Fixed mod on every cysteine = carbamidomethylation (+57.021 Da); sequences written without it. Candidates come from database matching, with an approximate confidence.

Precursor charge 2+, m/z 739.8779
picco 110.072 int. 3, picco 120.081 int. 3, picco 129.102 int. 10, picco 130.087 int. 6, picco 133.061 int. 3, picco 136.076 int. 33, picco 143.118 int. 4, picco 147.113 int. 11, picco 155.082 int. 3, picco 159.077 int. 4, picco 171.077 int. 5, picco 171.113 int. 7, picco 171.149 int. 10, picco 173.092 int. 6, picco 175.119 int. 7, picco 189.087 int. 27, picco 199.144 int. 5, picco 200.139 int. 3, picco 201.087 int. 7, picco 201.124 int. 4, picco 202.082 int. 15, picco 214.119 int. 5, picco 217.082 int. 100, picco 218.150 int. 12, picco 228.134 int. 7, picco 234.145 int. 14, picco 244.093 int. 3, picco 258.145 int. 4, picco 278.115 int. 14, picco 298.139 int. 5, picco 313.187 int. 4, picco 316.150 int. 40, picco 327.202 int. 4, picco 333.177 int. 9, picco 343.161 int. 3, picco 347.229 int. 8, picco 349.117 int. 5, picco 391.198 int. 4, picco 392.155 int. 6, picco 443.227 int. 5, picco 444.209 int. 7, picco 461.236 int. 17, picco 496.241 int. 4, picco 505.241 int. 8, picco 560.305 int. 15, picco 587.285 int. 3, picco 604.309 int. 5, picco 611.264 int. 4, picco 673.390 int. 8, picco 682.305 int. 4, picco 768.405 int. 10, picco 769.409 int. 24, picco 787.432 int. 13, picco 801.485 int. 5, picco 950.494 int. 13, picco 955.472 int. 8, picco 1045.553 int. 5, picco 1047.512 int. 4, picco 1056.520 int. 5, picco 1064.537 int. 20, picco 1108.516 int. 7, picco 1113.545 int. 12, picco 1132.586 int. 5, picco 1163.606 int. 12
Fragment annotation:
y1-H2O: 129.10
y1-NH3: 130.09
imm(Y): 136.08
y1: 147.11
internal-VV-CO: 171.15
a2: 189.09
internal-VV: 199.14
y2-H2O: 200.14
y2-NH3: 201.12
internal-VN: 214.12
b2: 217.08
y2: 218.15
internal-NL: 228.13
internal-QD: 244.09
internal-NY: 278.12
b3-H2O: 298.14
internal-VVN: 313.19
b3: 316.15
internal-NLV: 327.20
y3: 333.18
internal-VQD: 343.16
internal-YNL: 391.20
internal-NYN: 392.16
y4-H2O: 443.23
y4-NH3: 444.21
y4: 461.24
internal-NYNL: 505.24
y5: 560.31
y6: 673.39
y7: 787.43
y8: 950.49
y9-NH3: 1047.51
y9: 1064.54
y10: 1163.61
Interpretation: SEVVNYNLVQDAK (prob. 0.99)
PTMs: none; Chemical formula: C64H103N17O23; Monoisotopic mass: 1477.7413 Da; Precursor mass error: -0.0 ppm; Share of listed intensity explained: 69%; Bond coverage: 11 of 12; Stretches of unproven order: S1-E2

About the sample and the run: The study's record names Spodoptera frugiperda and Trichoplusia ni. Conditions of this sample: strain: Sf21; material: cells; extract: tryptic peptides, high pH reversed-phase prefractionated; method: MaxQuant Andromeda peak list, HCD FTMS. The peptides come from proteins digested with trypsin. Peaks come from MaxQuant's processed lists, in which most multiply charged fragments are given as 1+.